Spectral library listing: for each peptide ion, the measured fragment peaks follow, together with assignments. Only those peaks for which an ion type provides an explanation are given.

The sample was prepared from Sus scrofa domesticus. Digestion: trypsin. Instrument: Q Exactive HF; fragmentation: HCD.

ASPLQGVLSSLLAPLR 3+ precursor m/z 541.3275
131.082 62 a2+
141.102 18 internal AP-CO
157.133 40 internal LA-CO
158.093 19 y1-NH3+
159.077 88 b2+
169.097 15 internal AP
173.129 81 internal LS-CO
175.119 201 y1+
183.113 25 internal LS-H2O
183.149 155 internal PL-CO
185.129 29 internal LA
193.132 96 y3++
199.180 40 internal LL-CO
201.123 55 internal LS
211.144 104 internal PL
227.175 26 internal LL
238.119 40 b3-H2O+
242.150 32 internal LQ
256.129 21 b3+
270.145 55 internal LSS-H2O
271.177 36 y2-NH3+
280.167 16 internal SPL-H2O
282.181 19 internal LAP
285.156 51 internal QGV
288.156 27 internal LSS
288.204 27 y2+
298.178 17 internal SPL
339.203 263 internal PLQ
351.201 15 b4-H2O+
357.216 15 internal GVLS
368.229 174 y3-NH3+
385.256 520 y3+
396.223 93 internal PLQG
398.240 27 internal LQGV
426.233 35 internal SPLQ
439.266 80 y4-NH3+
456.293 895 y4+
479.262 14 b5-H2O+
495.293 162 internal PLQGV
536.284 16 b6-H2O+
554.298 51 b6+
569.377 999 y5+
608.380 94 internal PLQGVL
635.356 46 b7-H2O+
653.359 124 b7+
682.460 167 y6+
748.432 41 b8-H2O+
766.440 58 b8+
769.492 171 y7+
835.468 28 b9-H2O+
838.524 21 y8-H2O+
856.524 219 y8+
922.502 33 b10-H2O+
969.614 90 y9+
1125.710 38 y11+
Posterior probability: 99%

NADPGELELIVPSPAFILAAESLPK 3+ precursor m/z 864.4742
185.093 173 internal PS
186.088 293 b2+
226.155 121 y2-H2O+
243.134 139 internal EL
244.166 674 y2+
256.129 81 internal SPA
270.107 83 internal DPG
284.093 77 b3-NH3+
284.125 396 internal ADP
301.115 155 b3+
316.166 350 internal PAF
353.182 313 internal PSPA
356.219 77 internal LEL
357.252 77 y3+
397.207 336 internal PGEL
429.250 204 internal PAFI
444.282 114 y4+
500.247 221 internal PSPAF
526.254 400 internal PGELE
542.336 133 internal PAFIL
573.327 91 y5+
584.237 151 b6+
628.865 283 y12++
639.338 558 internal PGELEL
644.363 355 y6+
697.310 237 b7+
715.400 621 y7+
770.452 68 y15++
809.336 87 b8-NH3+
826.358 730 b8+
828.486 747 y8+
922.417 212 b9-NH3+
939.442 701 b9+
941.577 339 y9+
1034.526 90 b10-H2O+
1035.510 126 b10-NH3+
1052.523 545 b10+
1088.638 294 y10+
1134.571 145 b11-NH3+
1151.591 276 b11+
1159.667 92 y11+
1160.673 123 y11+ isotope
1256.729 342 y12+
1343.751 136 y13+
1422.818 69 y14-H2O+
1440.811 999 y14+
1539.879 92 y15+
Posterior probability: 99%

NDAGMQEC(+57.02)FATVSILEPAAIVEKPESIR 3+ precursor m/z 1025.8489
230.078 151 b2+
240.135 103 internal PAA
243.134 59 internal LE
258.108 54 internal QE
260.105 30 internal MQ
301.115 116 b3+
341.109 33 b4-NH3+
353.219 59 internal PAAI
358.136 154 b4+
375.236 47 y3+
379.146 30 internal C(+57.02)FA
418.139 31 internal QEC(+57.02)
443.254 34 internal SILE
489.174 59 b5+
571.338 34 y10++
600.211 29 b6-NH3+
601.331 309 y5+
617.233 36 b6+
655.378 286 y12++
710.894 41 y13-H2O++
711.399 43 y13-H2O++ isotope
719.900 52 y13++
729.427 197 y6+
746.276 37 b7+
776.448 55 y14++
858.469 160 y7+
876.500 74 y16++
957.537 265 y8+
976.560 53 y18++
1012.080 53 y19++
1070.620 134 y9+
1085.622 32 y20++
1141.658 107 y10+
1165.632 45 y21++
1285.671 29 y23-NH3++
1309.750 999 y12+
1393.545 44 b13-H2O+
1420.778 31 y13-H2O+
1438.793 249 y13+
1551.881 255 y14+
1664.960 56 y15+
1751.998 149 y16+
1851.078 30 y17+
1852.072 38 y17+ isotope
Posterior probability: 99%